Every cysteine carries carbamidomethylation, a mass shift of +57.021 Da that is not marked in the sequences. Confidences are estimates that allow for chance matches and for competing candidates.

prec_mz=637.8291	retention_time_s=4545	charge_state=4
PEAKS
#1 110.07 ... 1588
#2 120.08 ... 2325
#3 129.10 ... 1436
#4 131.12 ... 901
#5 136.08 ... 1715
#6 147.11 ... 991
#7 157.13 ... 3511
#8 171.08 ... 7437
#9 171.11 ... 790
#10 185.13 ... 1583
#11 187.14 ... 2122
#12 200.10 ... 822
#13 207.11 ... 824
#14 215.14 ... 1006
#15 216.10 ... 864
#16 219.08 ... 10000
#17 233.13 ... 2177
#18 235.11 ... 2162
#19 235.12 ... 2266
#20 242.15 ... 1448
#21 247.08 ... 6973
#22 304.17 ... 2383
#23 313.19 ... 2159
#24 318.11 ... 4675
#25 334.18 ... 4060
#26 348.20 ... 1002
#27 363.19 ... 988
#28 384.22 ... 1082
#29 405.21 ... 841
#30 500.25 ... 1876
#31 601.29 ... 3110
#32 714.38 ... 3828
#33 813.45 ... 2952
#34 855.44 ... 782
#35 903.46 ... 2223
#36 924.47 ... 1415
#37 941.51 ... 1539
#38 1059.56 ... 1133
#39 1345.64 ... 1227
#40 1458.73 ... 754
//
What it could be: {"DMALQALPHLLGESMQVLTHTDK": "very strong, 99%"}
Chemical formula: C110H182N30O35S2 | Precursor error: +1.9 ppm | Intensity explained: 71% | Bond coverage: 13 of 22 | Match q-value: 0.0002 | Residues whose order the peaks leave open: D1-M2, Q5-L7, P8-L10, G12-M15, T21-D22
Fragment assignments: 110.07 is imm H; 129.10 is y1-H2O; 147.11 is y1; 157.13 is internal AL-CO; 171.11 is internal LG; 185.13 is internal AL; 187.14 is internal LT-CO; 200.10 is internal QA; 215.14 is internal LT; 219.08 is a2; 235.12 is internal PH; 242.15 is internal LQ; 247.08 is b2; 313.19 is internal ALQ; 318.11 is b3; 348.20 is internal LPH; 363.19 is y3; 384.22 is internal ALQA; 500.25 is y4; 601.29 is y5; 714.38 is y6; 813.45 is y7; 903.46 is y16(2+); 924.47 is y8-NH3; 941.51 is y8; 1059.56 is y19(2+); 1345.64 is y12; 1458.73 is y13

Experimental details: Enzyme: trypsin. Acquisition: HCD on Orbitrap Exploris 480.